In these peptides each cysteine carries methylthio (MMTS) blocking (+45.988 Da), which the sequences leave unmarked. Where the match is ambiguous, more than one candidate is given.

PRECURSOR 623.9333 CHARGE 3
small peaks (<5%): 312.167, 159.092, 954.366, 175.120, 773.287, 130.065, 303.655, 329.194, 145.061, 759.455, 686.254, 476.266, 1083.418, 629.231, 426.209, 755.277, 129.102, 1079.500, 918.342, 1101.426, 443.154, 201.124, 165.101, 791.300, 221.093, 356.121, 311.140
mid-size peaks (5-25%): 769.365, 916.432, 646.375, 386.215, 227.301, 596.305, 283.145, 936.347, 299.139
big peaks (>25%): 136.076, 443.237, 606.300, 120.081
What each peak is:
175.120	y_1 +R
329.194	y_3 +PG
165.101	y_3²⁺
386.215	y_4 +G
443.237	y_5 +G
606.300	y_6 +Y
303.655	y_6²⁺
769.365	y_7 +Y
916.432	y_8 +F
1079.500	y_9 +Y
145.061	b_2 +SG
791.300	b_9
954.366	b_10 +Y
1101.426	b_11 +F
312.167	y_3-NH3
426.209	y_5-NH3
356.121	b_5-H2O
443.154	b_6-H2O
629.231	b_7-H2O
686.254	b_8-H2O
773.287	b_9-H2O
936.347	b_10-H2O
1083.418	b_11-H2O
221.093	internal YG
283.145	internal YF-CO
311.140	internal YF
120.081	imm(F)
136.076	imm(Y)
159.092	imm(W)
Peptide call: SGN[+0.9840]GGSWGSYFYYGGPGR, 95%
Formula: C85H108N22O27; Explained intensity: 88%; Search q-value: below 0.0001; Order not fixed by the main ion series: S1-G2, N3-S9, P16-G17

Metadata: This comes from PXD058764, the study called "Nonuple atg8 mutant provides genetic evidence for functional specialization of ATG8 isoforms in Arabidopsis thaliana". The sample was taken from Arabidopsis thaliana. Sample details: strain: Col-0; material: seedlings, 7-day-old; extract: streptavidin pull-down of biotinylated proteins, on-bead trypsin digest. The peptides come from proteins digested with trypsin. Fragmentation by HCD; spectra measured on Orbitrap Exploris 480.